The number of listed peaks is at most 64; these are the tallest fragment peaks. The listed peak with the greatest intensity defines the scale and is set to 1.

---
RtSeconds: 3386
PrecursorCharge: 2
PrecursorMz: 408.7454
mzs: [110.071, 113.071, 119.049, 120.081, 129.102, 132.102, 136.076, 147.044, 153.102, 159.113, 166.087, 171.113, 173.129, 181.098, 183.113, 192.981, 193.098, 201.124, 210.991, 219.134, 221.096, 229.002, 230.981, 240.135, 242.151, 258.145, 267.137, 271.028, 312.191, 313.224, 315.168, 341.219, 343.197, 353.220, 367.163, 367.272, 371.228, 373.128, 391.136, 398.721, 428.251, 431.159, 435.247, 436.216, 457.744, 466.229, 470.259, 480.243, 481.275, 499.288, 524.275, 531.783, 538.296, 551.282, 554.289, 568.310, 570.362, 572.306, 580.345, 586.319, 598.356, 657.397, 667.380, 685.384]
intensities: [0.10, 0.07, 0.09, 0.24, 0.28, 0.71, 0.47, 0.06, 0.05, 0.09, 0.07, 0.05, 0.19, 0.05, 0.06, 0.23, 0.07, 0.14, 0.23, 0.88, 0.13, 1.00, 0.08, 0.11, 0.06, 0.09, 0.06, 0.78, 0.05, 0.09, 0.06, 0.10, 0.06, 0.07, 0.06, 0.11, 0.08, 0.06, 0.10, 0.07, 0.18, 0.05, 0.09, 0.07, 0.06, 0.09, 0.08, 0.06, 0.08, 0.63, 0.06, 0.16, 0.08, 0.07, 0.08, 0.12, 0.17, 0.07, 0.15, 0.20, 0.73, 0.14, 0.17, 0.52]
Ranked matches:
  KELQVSL 40%
  KELGAVSL 40%
More than one sequence is compatible with the scan.
Precursor neutral mass: 815.476 Da
Ion assignments for the first candidate: 132.102 = y1 | 219.134 = y2 | 258.145 = b2 | 371.228 = b3 | 499.288 = b4 | 598.356 = b5 | 685.384 = b6 | 343.197 = b6^2 | 201.124 = y2-H2O | 428.251 = y4-H2O | 240.135 = b2-H2O | 353.220 = b3-H2O | 481.275 = b4-H2O | 580.345 = b5-H2O | 667.380 = b6-H2O | 570.362 = a5 | 657.397 = a6 | 242.151 = internal LQ | 315.168 = internal QVS | 341.219 = internal LQV | 470.259 = internal ELQV

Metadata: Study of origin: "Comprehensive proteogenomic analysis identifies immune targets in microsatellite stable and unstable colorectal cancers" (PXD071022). Derived from Homo sapiens. Sample details: material: primary tumor tissue (large intestine); clinical group: colorectal adenocarcinoma; extract: HLA class I peptides (W6/32 immunoprecipitation). Protease treatment was omitted before the peptides were measured. Spectra were acquired on Orbitrap Ascend.